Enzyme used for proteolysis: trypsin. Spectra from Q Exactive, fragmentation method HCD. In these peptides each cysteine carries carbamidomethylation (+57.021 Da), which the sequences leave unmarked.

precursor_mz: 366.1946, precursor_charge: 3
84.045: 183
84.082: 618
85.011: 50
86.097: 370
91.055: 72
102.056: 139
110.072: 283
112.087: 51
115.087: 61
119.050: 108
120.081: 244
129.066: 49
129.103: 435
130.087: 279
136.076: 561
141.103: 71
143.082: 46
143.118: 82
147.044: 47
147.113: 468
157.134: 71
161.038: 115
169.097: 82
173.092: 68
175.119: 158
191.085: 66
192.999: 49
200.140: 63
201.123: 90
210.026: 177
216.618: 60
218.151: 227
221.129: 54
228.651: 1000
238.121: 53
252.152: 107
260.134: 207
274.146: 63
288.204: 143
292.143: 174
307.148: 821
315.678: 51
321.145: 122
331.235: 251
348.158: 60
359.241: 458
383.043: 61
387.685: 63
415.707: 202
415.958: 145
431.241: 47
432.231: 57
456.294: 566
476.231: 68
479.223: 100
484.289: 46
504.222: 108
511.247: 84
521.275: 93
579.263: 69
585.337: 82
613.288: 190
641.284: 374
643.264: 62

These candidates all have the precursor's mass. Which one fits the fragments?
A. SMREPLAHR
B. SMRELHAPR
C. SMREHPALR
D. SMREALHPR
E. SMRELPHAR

Answer: C
Matched fragment ions of the b and y series: 2 for A, 2 for B, 8 for C, 2 for D and 2 for E.

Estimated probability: 99%
Fragment matches: immonium E-H2O (84.05); immonium L/I (86.10); immonium E (102.06); immonium H (110.07); immonium R-NH3 (112.09); y1 (175.12); a2 (191.09); y4++ (228.65); y2 (288.20); b5++ (321.15); y3 (359.24); y7-NH3++ (431.24); y4 (456.29); a4 (476.23); b4 (504.22); a5 (613.29); b5 (641.28)